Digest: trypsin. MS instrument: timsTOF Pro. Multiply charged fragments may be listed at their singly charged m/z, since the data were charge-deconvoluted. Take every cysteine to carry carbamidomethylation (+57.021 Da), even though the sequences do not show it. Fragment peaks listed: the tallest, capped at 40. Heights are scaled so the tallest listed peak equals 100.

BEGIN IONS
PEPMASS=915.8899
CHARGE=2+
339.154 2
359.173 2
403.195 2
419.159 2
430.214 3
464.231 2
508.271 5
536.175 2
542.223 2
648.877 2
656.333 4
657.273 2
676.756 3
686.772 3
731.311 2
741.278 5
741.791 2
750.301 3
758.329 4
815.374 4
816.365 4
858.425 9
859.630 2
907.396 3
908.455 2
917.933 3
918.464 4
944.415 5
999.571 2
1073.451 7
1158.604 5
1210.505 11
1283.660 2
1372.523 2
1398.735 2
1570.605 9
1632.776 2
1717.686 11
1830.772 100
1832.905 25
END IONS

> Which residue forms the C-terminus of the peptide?
Arginine, R.

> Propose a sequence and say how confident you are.
LFAECHEECFWFR [99%]

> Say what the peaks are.
y3 at 508.27; y9-H2O++ at 676.76; y10-H2O++ at 741.28; y10-NH3++ at 741.79; y10++ at 750.30; b6 at 758.33; y5 at 815.37; y6 at 944.42; y7 at 1073.45; y8 at 1210.51; y11 at 1570.61; y12 at 1717.69; prec at 1830.77

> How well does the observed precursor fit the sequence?
The theoretical m/z is 915.8900, which gives an error of -0.1 ppm.

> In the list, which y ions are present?
y3, y5, y6, y7, y8, y10, y11 and y12.

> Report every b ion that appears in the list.
b6.

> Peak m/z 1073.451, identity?
m/z 1073.451 is assigned as y7, that is, the last 7 residues (EECFWFR), charge 1+.